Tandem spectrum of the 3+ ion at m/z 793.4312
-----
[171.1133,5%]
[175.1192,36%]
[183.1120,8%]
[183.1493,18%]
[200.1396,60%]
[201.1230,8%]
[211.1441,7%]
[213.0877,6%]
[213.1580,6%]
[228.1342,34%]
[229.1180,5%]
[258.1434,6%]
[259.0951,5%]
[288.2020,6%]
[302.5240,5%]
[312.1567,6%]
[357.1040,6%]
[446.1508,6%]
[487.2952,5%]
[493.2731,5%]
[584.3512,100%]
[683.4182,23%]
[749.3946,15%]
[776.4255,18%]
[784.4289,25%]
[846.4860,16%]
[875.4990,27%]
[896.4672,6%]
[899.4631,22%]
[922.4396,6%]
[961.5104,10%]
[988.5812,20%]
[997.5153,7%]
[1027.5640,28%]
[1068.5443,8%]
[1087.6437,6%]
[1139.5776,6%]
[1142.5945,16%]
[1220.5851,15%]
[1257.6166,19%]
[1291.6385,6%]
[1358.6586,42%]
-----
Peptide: LPDLTHVVIVAGDSDYVPLAQR
ID confidence: confident, 99%
Modified residues: none | Theoretical neutral mass: 2377.2642 Da | Backbone bonds with an ion: 12 of 21 | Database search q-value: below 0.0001 | Residues the ladder does not order: L1-P2, D3-V7, G12-S14, L19-Q21
Peak identities: {"internal VA": 171.11, "y1": 175.12, "a2": 183.15, "internal DL-CO": 201.12, "b2": 211.14, "internal PD": 213.09, "internal VI": 213.16, "internal VAG": 228.13, "internal DL": 229.12, "y4": 487.30, "y5": 584.35, "y6": 683.42, "b7": 776.43, "y7": 846.49, "b8": 875.50, "y8": 961.51, "b9": 988.58, "b10": 1087.64, "y11": 1220.59, "y12": 1291.64}

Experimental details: The sample was obtained from Microbacterium sp. Sample details: strain: HG3. The peptides result from digestion with trypsin. Measurements were performed with Q Exactive HF as the instrument.